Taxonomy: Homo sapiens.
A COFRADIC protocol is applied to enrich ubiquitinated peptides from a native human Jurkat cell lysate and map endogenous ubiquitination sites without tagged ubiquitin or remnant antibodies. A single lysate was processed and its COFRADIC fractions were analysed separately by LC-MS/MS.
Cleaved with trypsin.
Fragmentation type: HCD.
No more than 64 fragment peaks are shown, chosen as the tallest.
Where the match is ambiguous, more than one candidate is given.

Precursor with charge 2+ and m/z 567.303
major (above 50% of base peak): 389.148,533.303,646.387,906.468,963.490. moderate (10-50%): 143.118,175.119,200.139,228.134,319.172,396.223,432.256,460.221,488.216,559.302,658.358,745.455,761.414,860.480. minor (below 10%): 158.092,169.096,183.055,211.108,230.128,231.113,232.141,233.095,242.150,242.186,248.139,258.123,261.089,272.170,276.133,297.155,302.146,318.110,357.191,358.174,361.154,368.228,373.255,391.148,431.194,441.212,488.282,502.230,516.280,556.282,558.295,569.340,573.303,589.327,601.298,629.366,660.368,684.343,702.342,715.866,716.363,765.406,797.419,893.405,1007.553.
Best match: (+43.01)-KGC(+57.02)VITISGR (0.90)
Calculated mass: 1132.6023 Da | Explained intensity: 38% | Bonds covered: 7 of 9 | Protein match: Cytosolic acyl coenzyme A thioester hydrolase (ACOT7, O00154) | Position in protein: 286-295 | Organism: Homo sapiens | Measured neutral mass: 1132.591 Da
Peak identities:
  533.303 y5+
  646.387 y6+
  745.455 y7+
  319.172 y3+
  432.256 y4+
  175.119 y1+
  232.141 y2+
  302.146 y3-NH3+
  684.343 b6-H2O+
  158.092 y1-NH3+
  629.366 y6-NH3+
  516.280 y5-NH3+